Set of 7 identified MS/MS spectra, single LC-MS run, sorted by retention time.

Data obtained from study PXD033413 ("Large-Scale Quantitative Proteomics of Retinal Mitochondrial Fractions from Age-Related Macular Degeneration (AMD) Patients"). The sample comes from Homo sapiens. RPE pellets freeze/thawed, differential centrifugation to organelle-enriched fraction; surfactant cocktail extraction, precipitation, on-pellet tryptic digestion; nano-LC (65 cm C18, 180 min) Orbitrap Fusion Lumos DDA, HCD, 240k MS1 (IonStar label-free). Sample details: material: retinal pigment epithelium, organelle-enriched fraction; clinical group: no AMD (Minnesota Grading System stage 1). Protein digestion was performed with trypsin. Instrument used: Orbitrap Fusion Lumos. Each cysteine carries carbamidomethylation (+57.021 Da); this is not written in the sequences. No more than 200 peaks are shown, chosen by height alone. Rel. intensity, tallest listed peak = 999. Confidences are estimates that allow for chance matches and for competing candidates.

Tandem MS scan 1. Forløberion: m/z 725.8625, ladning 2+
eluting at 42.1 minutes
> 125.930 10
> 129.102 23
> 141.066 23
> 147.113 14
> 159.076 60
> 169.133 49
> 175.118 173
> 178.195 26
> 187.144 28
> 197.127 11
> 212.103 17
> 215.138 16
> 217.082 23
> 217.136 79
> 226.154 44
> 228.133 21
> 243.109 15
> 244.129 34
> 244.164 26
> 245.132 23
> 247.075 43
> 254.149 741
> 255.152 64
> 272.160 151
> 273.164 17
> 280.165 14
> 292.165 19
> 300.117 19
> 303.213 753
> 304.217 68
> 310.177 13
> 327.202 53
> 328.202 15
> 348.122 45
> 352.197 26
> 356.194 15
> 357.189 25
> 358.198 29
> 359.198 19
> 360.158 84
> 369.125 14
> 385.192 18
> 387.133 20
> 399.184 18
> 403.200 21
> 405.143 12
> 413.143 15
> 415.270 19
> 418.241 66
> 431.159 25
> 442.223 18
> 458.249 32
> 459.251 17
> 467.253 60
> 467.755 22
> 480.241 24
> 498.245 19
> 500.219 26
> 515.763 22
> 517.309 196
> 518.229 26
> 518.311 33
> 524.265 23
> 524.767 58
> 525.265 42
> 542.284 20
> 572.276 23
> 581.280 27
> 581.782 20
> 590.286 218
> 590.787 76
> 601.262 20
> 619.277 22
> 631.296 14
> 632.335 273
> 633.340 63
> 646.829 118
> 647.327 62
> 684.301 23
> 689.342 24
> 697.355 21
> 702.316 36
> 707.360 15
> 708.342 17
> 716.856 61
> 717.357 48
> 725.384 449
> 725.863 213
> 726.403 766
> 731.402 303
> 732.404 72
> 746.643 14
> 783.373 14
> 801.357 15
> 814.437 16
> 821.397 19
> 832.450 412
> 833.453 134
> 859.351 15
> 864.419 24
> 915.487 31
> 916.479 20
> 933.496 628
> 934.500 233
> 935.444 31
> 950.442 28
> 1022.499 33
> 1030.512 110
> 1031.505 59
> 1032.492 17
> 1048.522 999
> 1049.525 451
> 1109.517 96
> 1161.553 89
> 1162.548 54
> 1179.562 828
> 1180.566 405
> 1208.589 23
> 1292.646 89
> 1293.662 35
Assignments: [(141.07, "b2-H2O"), (159.08, "b2"), (175.12, "y1"), (187.14, "internal TI-CO"), (197.13, "internal TI-H2O"), (215.14, "internal TI"), (217.08, "internal DT"), (217.14, "internal IM-CO"), (244.13, "internal DK"), (244.16, "a3"), (245.13, "internal IM"), (247.08, "internal MD"), (254.15, "b3-H2O"), (255.15, "b3-H2O isotope"), (272.16, "b3"), (273.16, "b3 isotope"), (303.21, "y2"), (304.22, "y2 isotope"), (348.12, "internal MDT"), (360.16, "internal IMD"), (385.19, "b4-H2O"), (403.20, "b4"), (418.24, "y3"), (458.25, "y8-H2O 2+"), (467.25, "y8 2+"), (467.76, "y8 2+ isotope"), (500.22, "b5-H2O"), (515.76, "y9-H2O 2+"), (517.31, "y4"), (518.23, "b5"), (518.31, "y4 isotope"), (524.77, "y9 2+"), (525.27, "y9 2+ isotope"), (581.28, "y10-H2O 2+"), (581.78, "y10-H2O 2+ isotope"), (590.29, "y10 2+"), (590.79, "y10 2+ isotope"), (601.26, "b6-H2O"), (619.28, "b6"), (632.34, "y5"), (633.34, "y5 isotope"), (646.83, "y11 2+"), (647.33, "y11 2+ isotope"), (697.36, "y12 2+"), (702.32, "b7-H2O"), (716.86, "p-H2O 2+"), (717.36, "p-H2O 2+ isotope"), (725.86, "p 2+"), (731.40, "y6"), (732.40, "y6 isotope"), (814.44, "y7-H2O"), (832.45, "y7"), (833.45, "y7 isotope"), (915.49, "y8-H2O"), (916.48, "y8-NH3"), (933.50, "y8"), (934.50, "y8 isotope"), (1030.51, "y9-H2O"), (1048.52, "y9"), (1049.53, "y9 isotope"), (1161.55, "y10-H2O"), (1162.55, "y10-H2O isotope"), (1179.56, "y10"), (1180.57, "y10 isotope"), (1292.65, "y11")]
Best match: GTIMDTTVDVDKR
Match confidence: 99%
Precursor neutral mass: 1449.710 Da

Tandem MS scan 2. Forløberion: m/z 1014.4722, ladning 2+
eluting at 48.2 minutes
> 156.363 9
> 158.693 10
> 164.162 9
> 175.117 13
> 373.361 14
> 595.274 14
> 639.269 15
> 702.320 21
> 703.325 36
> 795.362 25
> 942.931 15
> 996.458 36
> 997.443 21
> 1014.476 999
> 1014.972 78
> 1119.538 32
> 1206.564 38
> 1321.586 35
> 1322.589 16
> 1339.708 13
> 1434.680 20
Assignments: [(175.12, "y1"), (595.27, "y11-NH3 2+"), (639.27, "y5"), (795.36, "y7"), (1119.54, "y10"), (1206.56, "y11"), (1321.59, "y12"), (1322.59, "y12 isotope"), (1434.68, "y13")]
Best match: SGPSQHLDSPNIGVYEGDR
Match confidence: 90%
Precursor neutral mass: 2026.930 Da

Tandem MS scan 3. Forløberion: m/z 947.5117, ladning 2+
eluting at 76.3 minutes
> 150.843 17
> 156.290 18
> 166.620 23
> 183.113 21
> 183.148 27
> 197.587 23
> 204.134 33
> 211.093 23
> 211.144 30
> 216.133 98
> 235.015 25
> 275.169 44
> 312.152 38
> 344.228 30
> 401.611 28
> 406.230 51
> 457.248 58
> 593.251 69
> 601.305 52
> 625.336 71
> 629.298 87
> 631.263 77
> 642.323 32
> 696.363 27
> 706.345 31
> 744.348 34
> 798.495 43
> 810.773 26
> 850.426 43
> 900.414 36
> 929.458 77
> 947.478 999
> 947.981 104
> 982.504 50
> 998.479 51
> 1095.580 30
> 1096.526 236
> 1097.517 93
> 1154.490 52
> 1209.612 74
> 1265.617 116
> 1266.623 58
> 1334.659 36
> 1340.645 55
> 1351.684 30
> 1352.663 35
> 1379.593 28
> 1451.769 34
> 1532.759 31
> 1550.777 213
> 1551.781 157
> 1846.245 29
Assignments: [(216.13, "b2"), (344.23, "b3"), (406.23, "y4"), (798.50, "b7"), (900.41, "y8"), (1096.53, "y10"), (1209.61, "y11"), (1340.65, "y12"), (1532.76, "y14-H2O"), (1550.78, "y14"), (1551.78, "y14 isotope")]
Best match: SKKPIMLPVTFMDGTTK
Match confidence: 90%
Precursor neutral mass: 1893.009 Da

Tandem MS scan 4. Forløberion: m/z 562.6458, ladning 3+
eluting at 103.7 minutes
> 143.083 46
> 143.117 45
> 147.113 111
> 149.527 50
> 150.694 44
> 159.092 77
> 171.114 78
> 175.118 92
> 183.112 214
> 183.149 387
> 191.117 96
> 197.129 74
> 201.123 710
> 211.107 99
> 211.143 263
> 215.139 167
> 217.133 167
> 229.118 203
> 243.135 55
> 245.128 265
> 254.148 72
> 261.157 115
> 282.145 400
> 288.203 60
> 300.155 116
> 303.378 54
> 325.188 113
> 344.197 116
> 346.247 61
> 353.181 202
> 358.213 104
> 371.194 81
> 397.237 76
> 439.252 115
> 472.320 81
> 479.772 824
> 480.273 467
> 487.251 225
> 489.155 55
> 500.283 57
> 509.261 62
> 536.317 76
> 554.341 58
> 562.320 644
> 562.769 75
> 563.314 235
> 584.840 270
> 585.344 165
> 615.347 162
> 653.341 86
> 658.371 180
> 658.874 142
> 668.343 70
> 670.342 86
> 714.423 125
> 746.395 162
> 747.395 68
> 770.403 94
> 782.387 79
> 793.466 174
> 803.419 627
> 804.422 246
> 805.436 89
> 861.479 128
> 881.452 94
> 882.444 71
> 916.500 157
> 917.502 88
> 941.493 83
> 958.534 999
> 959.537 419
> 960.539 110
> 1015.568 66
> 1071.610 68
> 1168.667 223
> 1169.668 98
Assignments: [(143.08, "internal AA"), (143.12, "internal VA-CO"), (147.11, "y1"), (171.11, "internal VA"), (183.15, "internal PL-CO"), (201.12, "a2"), (211.11, "b2-H2O"), (211.14, "internal PL"), (217.13, "internal FP-CO"), (229.12, "b2"), (245.13, "internal FP"), (261.16, "y2"), (282.15, "b3-H2O"), (300.16, "b3"), (344.20, "internal PFV"), (353.18, "b4-H2O"), (358.21, "internal FPL"), (371.19, "b4"), (479.77, "y8 2+"), (480.27, "y8 2+ isotope"), (487.25, "y4"), (536.32, "y9 2+"), (584.84, "y10 2+"), (585.34, "y10 2+ isotope"), (615.35, "y5"), (658.37, "y11 2+"), (658.87, "y11 2+ isotope"), (714.42, "y6"), (770.40, "b14 2+"), (861.48, "y7"), (941.49, "y8-NH3"), (958.53, "y8"), (959.54, "y8 isotope"), (960.54, "y8 2nd isotope"), (1071.61, "y9"), (1168.67, "y10"), (1169.67, "y10 isotope")]
Best match: EVAAFPLPFVKPENK
Match confidence: 99%
Precursor neutral mass: 1684.916 Da

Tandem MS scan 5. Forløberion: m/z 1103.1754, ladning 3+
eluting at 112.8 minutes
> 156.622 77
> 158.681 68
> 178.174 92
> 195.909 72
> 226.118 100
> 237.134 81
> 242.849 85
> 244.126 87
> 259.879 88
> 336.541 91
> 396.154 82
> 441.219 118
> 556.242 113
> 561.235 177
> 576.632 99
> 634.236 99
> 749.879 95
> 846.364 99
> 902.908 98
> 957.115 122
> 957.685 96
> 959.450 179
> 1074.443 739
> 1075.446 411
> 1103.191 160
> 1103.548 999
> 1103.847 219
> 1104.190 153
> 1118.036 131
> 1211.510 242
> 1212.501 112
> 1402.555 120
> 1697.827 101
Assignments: [(441.22, "y3"), (556.24, "y4"), (561.24, "b5"), (634.24, "internal PEEYD"), (846.36, "b8"), (959.45, "b9"), (1074.44, "y8"), (1075.45, "y8 isotope"), (1211.51, "y9")]
Best match: MADKDGDLIATKEEFTAFLHPEEYDYMK
Match confidence: 90%
Precursor neutral mass: 3306.504 Da

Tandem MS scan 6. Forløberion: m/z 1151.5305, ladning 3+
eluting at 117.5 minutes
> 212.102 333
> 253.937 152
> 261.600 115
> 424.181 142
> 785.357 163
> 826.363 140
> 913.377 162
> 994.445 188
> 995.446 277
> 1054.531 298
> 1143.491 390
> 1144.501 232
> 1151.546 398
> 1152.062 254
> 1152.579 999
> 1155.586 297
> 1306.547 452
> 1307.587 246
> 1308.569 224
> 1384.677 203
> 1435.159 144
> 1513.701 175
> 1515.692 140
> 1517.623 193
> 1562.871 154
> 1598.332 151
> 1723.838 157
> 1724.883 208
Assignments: [(212.10, "internal PN"), (424.18, "internal PNPD"), (785.36, "y6"), (826.36, "b7"), (913.38, "b8"), (994.45, "b9-H2O"), (1054.53, "y9"), (1143.49, "b10"), (1144.50, "b10 isotope"), (1155.59, "y10"), (1306.55, "b11"), (1384.68, "y12"), (1513.70, "y13"), (1517.62, "b13"), (1723.84, "y15")]
Best match: TLCNHEASVMYPNPDPLETQTGVLDFYGQR
Match confidence: 90%
Precursor neutral mass: 3451.570 Da

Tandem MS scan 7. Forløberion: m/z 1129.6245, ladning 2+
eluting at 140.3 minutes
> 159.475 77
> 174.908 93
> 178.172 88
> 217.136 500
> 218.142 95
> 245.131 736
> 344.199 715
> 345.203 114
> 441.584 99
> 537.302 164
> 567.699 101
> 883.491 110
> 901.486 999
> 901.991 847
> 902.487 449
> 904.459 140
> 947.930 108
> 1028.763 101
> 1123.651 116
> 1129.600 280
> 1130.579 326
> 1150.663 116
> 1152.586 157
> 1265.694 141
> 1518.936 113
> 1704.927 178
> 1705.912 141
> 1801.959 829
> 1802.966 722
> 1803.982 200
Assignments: [(217.14, "a2"), (218.14, "a2 isotope"), (245.13, "b2"), (344.20, "b3"), (345.20, "b3 isotope"), (537.30, "y5"), (901.49, "y17 2+"), (901.99, "y17 2+ isotope"), (902.49, "y17 2+ 2nd isotope"), (1704.93, "y16"), (1801.96, "y17"), (1802.97, "y17 isotope"), (1803.98, "y17 2nd isotope")]
Best match: MIVLPPLTDQTGTQLIFTAAK
Match confidence: 90%
Precursor neutral mass: 2257.234 Da